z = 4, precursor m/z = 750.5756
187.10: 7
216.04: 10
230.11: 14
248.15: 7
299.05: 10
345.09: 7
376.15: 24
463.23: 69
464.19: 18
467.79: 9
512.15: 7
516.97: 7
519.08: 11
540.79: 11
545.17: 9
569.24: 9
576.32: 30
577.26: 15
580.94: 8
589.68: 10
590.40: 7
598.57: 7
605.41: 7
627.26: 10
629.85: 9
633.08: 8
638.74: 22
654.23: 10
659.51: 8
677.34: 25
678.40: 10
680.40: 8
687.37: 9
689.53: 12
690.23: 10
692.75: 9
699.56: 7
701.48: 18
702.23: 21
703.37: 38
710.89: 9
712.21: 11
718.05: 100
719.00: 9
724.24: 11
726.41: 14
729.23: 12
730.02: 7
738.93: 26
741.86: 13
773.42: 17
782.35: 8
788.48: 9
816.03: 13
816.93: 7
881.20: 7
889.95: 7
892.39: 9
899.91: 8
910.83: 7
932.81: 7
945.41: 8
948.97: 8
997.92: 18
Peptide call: (tmt)-DS(ph)HS(ph)SEEDEASSQTDLSQTISK(tmt) [weak, 40%]; or (tmt)-DSHS(ph)S(ph)EEDEASSQTDLSQTISK(tmt) [very weak, 35%]; or (tmt)-DS(ph)HSS(ph)EEDEASSQTDLSQTISK(tmt) [very weak, 25%]
Source protein: Torsin-1A-interacting protein 1 (TOR1AIP1, Q5JTV8) | Observed mass: 2998.273 Da
Peak identities, assuming the first:
463.23: y2
703.37: b9^2
576.32: y3
738.93: b10^2
677.34: y4
376.15: y1
638.74: b8^2
997.92: b15^2
464.19: y2+i
773.42: b11-H2O^2
589.68: b8-H3PO4^2
678.40: y4+i
654.23: b9-H3PO4^2
892.39: y6
467.79: b6-H3PO4^2
782.35: b11^2
948.97: b15-H3PO4^2
889.95: b13^2
910.83: y15-H2O^2
345.09: b1
512.15: b2

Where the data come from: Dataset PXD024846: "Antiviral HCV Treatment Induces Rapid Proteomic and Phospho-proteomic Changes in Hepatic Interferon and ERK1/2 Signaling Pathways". The sample is from Homo sapiens. Recorded for this sample: material: liver biopsy; clinical group: chronic hepatitis C virus infection; treatment: before and after direct-acting antiviral therapy mixed in TMT plex. Note that the instrument was Orbitrap Fusion. Expect fragment mass errors of up to 0.5 m/z.